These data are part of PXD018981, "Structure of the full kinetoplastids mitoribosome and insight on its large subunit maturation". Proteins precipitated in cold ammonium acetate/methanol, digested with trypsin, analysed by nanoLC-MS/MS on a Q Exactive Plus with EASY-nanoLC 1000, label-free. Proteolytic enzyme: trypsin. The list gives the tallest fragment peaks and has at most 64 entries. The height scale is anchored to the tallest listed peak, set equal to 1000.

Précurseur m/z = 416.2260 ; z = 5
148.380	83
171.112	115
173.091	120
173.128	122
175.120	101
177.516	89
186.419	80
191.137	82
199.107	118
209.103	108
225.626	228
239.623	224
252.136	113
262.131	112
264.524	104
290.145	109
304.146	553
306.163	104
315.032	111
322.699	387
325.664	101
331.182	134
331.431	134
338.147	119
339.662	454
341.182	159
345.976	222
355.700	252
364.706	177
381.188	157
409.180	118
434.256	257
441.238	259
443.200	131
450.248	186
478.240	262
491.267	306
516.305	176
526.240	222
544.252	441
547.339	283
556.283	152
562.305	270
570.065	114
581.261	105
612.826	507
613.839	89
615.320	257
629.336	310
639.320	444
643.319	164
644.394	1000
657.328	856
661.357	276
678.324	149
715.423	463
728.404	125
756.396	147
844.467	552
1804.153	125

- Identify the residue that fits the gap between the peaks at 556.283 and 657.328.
  The difference is 101.045, which corresponds to threonine (T), residue mass 101.048.

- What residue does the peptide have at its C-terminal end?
  K = lysine.

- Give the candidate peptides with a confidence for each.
  LNRDGTVPTAAHEAPLMRK (high)

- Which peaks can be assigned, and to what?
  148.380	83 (unknown)
171.112	115 (internal PT-28)
173.091	120 (internal TA)
173.128	122 (unknown)
175.120	101 (unknown)
177.516	89 (unknown)
186.419	80 (unknown)
191.137	82 (unknown)
199.107	118 (internal PT)
209.103	108 (internal AH)
225.626	228 (unknown)
239.623	224 (unknown)
252.136	113 (unknown)
262.131	112 (unknown)
264.524	104 (unknown)
290.145	109 (unknown)
304.146	553 (unknown)
306.163	104 (unknown)
315.032	111 (unknown)
322.699	387 (y5^2)
325.664	101 (unknown)
331.182	134 (unknown)
331.431	134 (unknown)
338.147	119 (internal AHE)
339.662	454 (unknown)
341.182	159 (internal PTAA)
345.976	222 (unknown)
355.700	252 (unknown)
364.706	177 (unknown)
381.188	157 (internal TAAH)
409.180	118 (internal AAHE)
434.256	257 (y3)
441.238	259 (y12^3)
443.200	131 (internal NRDG)
450.248	186 (unknown)
478.240	262 (internal PTAAH)
491.267	306 (y8^2)
516.305	176 (unknown)
526.240	222 (unknown)
544.252	441 (unknown)
547.339	283 (y4)
556.283	152 (b5)
562.305	270 (y10^2)
570.065	114 (unknown)
581.261	105 (unknown)
612.826	507 (y11^2)
613.839	89 (unknown)
615.320	257 (unknown)
629.336	310 (a6)
639.320	444 (b6-18)
643.319	164 (unknown)
644.394	1000 (y5)
657.328	856 (b6)
661.357	276 (y12^2)
678.324	149 (unknown)
715.423	463 (y6)
728.404	125 (a7)
756.396	147 (b7)
844.467	552 (y7)
1804.153	125 (unknown)